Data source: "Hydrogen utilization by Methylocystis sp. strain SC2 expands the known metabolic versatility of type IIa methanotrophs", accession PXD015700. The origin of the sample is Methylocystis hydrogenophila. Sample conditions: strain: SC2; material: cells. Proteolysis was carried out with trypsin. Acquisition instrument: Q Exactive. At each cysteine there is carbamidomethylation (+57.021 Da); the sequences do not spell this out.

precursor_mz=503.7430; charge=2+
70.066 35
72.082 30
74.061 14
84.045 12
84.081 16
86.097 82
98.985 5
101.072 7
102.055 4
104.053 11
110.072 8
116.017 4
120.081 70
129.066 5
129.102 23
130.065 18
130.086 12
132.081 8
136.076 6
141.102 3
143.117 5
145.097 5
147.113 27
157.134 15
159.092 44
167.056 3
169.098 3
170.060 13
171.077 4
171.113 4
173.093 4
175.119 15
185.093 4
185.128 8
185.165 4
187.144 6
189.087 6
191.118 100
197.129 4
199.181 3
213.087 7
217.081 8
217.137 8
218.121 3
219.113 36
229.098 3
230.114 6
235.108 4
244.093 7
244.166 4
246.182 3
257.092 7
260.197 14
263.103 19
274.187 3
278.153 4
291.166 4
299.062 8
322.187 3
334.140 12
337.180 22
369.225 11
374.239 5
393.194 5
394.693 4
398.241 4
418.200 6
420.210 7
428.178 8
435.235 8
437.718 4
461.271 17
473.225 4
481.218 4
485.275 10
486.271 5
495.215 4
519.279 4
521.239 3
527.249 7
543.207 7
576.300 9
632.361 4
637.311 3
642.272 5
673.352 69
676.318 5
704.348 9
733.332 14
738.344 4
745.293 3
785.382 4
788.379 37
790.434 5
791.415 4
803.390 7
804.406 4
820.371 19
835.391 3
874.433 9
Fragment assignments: y1 +K 147.113, y2 +V 246.182, y4 +GA 374.239, y5 +S 461.271, y6 +D 576.300, y7 +P 673.352, y7^2+ 337.180, y8 +D 788.379, y8^2+ 394.693, b2 +AF 219.113, b3 +D 334.140, y1-H2O 129.102, y1-NH3 130.086, a2 191.118, internal GA-CO 101.072, internal GA 129.066, internal AV-CO 143.117, internal AV 171.113, internal DP-CO 185.093, internal DP 213.087, internal FD-CO 235.108, internal FD 263.103, internal PDSGA 428.178, internal PDSGAV 527.249, Imm-P 70.066, Imm-V 72.082, Imm-K-NH3 84.081, Imm-F 120.081
Leading candidate: AFDPDSGAVK
Confidence: confident
Alternative assignments: none
Calculated monoisotopic mass: 1005.4767 Da
Precursor error: -5.2 ppm
Intensity explained: 51%
Bonds covered: 7 of 9
Protein match: Glucan ABC transporter ATP-binding protein/ permease (F7D13_11255, A0ABX6EIE7)
Order taken from the database: A1-F2, G7-A8